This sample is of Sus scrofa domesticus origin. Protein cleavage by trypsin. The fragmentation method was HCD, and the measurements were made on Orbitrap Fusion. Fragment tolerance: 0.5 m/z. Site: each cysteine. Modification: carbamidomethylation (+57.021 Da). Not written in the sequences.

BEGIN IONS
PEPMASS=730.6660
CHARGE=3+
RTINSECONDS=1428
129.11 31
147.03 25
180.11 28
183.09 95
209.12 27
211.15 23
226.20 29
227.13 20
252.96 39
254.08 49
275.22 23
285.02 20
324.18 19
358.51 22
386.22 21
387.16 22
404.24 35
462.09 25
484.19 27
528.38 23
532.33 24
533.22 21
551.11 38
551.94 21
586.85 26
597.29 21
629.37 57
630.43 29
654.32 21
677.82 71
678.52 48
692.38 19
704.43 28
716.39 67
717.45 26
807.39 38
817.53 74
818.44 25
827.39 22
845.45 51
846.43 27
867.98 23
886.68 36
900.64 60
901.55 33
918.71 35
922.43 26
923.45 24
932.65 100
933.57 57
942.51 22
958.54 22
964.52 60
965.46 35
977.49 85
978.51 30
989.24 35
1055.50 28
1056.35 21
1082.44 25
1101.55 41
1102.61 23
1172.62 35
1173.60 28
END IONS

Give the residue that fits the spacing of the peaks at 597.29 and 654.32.
gap=57.03; residue=glycine (G); residue mass=57.02

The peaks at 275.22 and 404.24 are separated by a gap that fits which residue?
A difference of 129.02 is observed; it matches glutamate (E), residue mass 129.04.

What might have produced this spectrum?
#1 DHACIGTEDTIGICNEEKK - near certain, 99%

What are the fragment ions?
y1-H2O (129.11), y1 (147.03), b2 (252.96), y2 (275.22), b3 (324.18), y3-H2O (386.22), y3-NH3 (387.16), y3 (404.24), b4 (484.19), b10²⁺ (551.11), b5 (597.29), b6 (654.32), b13²⁺ or y18³⁺ (692.38), y6 (807.39), b17²⁺ (958.54), y8 (977.49), y8 13C (978.51), b10-H2O (1082.44)

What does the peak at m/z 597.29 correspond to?
The m/z 597.29 peak is b5, meaning the first 5 residues (DHACI), charge 1+.

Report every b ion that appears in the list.
b2, b3, b4, b5, b6, b10 and b17.

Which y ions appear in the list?
y1, y2, y3, y6 and y8.

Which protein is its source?
Beta-defensin 130-like (LOC110257049, A0A8D1MMU6), residues 40 to 58.